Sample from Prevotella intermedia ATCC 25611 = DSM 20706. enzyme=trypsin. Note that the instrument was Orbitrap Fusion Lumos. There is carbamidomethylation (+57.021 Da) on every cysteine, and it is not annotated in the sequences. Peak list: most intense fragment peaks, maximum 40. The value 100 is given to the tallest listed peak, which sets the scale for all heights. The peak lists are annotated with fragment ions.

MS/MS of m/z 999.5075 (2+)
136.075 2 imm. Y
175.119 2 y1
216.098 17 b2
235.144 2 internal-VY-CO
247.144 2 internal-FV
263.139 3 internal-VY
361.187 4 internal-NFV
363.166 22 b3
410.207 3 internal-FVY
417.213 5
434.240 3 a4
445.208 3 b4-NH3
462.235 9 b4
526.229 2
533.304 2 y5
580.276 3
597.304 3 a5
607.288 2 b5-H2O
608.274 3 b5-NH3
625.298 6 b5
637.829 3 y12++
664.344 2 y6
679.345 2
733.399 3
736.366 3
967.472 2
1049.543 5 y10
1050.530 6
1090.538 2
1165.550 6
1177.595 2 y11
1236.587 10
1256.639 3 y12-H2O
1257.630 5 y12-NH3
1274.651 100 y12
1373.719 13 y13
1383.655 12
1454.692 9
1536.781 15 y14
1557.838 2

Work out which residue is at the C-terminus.
R, that is, arginine.

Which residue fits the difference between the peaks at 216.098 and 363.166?
The match is phenylalanine (F): gap 147.068, residue mass 147.068.

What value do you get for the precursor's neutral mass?
1997.000 Da, from (m/z − 1.00728) × 2.

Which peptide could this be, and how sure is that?
TNFVYVPQGNTLMSGTIR, almost certain